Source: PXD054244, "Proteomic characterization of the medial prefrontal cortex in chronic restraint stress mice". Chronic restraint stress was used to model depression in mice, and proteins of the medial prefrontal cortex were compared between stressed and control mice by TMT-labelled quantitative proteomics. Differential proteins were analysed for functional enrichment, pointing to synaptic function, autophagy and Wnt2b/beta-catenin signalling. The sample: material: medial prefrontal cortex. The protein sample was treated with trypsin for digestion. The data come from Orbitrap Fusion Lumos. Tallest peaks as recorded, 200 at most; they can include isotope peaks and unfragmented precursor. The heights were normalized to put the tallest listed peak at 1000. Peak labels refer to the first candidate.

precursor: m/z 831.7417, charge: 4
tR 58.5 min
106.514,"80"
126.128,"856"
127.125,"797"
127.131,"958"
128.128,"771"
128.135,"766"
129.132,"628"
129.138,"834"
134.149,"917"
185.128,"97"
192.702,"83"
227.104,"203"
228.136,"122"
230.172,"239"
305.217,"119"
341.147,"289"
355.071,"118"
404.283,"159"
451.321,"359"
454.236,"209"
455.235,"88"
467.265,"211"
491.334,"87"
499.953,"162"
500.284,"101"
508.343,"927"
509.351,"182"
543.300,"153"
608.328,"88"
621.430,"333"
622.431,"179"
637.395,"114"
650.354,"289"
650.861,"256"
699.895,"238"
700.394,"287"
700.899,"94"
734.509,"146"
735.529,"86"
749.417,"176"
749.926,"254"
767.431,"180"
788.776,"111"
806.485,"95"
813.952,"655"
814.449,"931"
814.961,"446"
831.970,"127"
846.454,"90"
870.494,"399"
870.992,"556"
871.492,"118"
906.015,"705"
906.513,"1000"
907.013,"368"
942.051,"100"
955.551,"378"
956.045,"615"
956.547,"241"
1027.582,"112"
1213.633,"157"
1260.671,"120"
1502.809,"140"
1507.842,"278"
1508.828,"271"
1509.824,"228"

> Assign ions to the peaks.
451.321 y1, 508.343 y2, 621.430 y3, 734.509 y4, 608.328 b3, 650.354 b7²⁺, 699.895 b8²⁺, 749.417 b9²⁺, 813.952 b10²⁺, 870.494 b11²⁺, 906.015 b12²⁺, 955.551 b13²⁺, 228.136 int VGA, 341.147 int PEN, 454.236 int PENL, 305.217 intact tag, 126.128 reporter, 127.125 reporter, 127.131 reporter, 128.128 reporter, 128.135 reporter, 129.132 reporter, 129.138 reporter, 134.149 reporter, 455.235 int PENL isotope, 509.351 y2 isotope, 622.431 y3 isotope, 650.861 b7²⁺ isotope, 700.394 b8²⁺ isotope, 700.899 b8²⁺ 2nd isotope, 814.449 b10²⁺ isotope, 870.992 b11²⁺ isotope, 871.492 b11²⁺ 2nd isotope, 906.513 b12²⁺ isotope, 907.013 b12²⁺ 2nd isotope, 956.045 b13²⁺ isotope, 956.547 b13²⁺ 2nd isotope

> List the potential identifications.
[TMTpro]-STDGSK[TMTpro]DVVEIAVPENLVGAILGK[TMTpro]
Match confidence: near certain

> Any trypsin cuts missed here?
1, on the C-terminal side of K6.

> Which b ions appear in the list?
b3, b7, b8, b9, b10, b11, b12 and b13.